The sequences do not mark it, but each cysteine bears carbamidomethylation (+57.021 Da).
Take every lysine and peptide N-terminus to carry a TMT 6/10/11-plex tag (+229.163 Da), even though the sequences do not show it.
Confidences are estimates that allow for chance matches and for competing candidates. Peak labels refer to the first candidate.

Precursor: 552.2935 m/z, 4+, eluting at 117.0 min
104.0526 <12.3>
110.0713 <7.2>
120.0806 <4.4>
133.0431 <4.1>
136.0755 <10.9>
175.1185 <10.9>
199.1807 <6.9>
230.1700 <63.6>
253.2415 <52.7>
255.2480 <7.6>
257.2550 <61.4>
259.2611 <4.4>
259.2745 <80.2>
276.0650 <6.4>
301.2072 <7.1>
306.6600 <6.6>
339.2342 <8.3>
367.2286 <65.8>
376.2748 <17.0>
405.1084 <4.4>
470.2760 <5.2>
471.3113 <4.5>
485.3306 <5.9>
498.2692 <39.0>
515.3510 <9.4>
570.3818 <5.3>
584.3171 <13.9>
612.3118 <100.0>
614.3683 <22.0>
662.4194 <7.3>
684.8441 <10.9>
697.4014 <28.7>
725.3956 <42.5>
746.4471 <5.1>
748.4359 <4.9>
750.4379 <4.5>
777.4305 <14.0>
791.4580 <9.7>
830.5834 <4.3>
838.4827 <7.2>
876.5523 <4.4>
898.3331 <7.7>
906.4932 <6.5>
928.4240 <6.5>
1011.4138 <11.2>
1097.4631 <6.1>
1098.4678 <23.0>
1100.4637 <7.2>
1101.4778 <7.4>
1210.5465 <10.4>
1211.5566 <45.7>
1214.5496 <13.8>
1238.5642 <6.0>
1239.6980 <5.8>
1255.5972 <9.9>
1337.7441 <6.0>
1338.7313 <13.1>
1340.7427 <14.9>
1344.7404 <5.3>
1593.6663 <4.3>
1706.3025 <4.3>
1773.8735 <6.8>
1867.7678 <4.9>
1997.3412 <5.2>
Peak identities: immonium M at 104.0526, immonium H at 110.0713, immonium F at 120.0806, immonium C(cam) at 133.0431, whole tag at 230.1700, b3++ at 306.6600, a1 at 339.2342, b1 at 367.2286, y1 at 376.2748, internal CDE at 405.1084, a2 at 470.2760, b2 at 498.2692, y2-NH3 at 515.3510, a3 at 584.3171, b3 at 612.3118, y3-NH3 at 662.4194, y9++ at 684.8441, a4 at 697.4014, b4 at 725.3956, y4-NH3 at 791.4580, b5 at 838.4827, y5-NH3 at 906.4932, y8-NH3 at 1238.5642, y8 at 1255.5972
Potential peptides:
  HMNLILGDCDEFRK (0.99)
Modifications: only the fixed ones
Calculated monoisotopic mass: 2205.1440 Da
Precursor mass error: +0.4 ppm
Protein: Sm protein B (MGAL_10B064385, A0A8B6BQ12)
Location: 39-52
Protein's organism: Mytilus galloprovincialis
Observed mass: 2205.145 Da

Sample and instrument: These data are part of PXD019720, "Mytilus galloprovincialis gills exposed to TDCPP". The sample comes from Mytilus galloprovincialis. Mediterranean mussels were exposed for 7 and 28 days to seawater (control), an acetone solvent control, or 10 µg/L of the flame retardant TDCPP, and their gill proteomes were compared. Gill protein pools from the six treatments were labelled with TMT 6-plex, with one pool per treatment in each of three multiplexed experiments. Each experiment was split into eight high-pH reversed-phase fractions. Recorded for this sample: run type: fraction series; material: gills; mixed conditions: control, solvent control (acetone) and TDCPP 10 µg/L at 7 and 28 days; extract: high pH reversed-phase peptide fraction; fraction: fraction 6. The digesting enzyme was trypsin. Measurements were performed with LTQ Orbitrap Elite as the instrument.